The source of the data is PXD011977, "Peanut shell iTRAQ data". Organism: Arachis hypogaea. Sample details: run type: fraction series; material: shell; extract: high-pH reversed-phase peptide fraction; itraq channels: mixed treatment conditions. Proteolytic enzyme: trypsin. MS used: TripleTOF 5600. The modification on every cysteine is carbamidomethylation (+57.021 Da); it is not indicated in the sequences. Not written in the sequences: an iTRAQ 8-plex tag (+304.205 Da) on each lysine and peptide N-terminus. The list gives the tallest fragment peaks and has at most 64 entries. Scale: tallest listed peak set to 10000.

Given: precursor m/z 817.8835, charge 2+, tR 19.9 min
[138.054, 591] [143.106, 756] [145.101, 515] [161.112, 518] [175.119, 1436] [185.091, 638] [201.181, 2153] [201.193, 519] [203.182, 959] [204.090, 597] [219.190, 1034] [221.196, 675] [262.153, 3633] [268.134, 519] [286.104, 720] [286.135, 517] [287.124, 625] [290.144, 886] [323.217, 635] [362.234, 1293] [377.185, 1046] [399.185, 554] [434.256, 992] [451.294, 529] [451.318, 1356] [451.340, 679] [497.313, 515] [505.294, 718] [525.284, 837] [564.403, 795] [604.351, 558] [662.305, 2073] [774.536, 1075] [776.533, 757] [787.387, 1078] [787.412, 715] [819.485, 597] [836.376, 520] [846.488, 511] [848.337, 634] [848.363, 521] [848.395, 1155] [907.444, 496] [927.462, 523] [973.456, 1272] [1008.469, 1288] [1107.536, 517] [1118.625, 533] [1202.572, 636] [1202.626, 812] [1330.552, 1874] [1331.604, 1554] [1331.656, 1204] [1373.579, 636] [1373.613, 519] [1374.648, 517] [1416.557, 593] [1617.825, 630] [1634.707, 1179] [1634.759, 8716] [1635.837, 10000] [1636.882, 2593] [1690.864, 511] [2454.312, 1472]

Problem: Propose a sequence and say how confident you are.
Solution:
1. GYFDADLGDDSR (99%)

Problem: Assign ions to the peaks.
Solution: 1634.759 is prec, 262.153 is y2, 662.305 is y6, 175.119 is y1, 362.234 is b1, 973.456 is b6, 787.387 is b4, 377.185 is y3, 848.363 is y8, 1373.613 is b10

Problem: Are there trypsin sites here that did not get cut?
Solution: No site was missed.

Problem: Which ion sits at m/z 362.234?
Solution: The peak at m/z 362.234 comes from b1, that is, the first residue (G), charge 1+.

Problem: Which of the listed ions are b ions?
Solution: b1, b4, b6 and b10.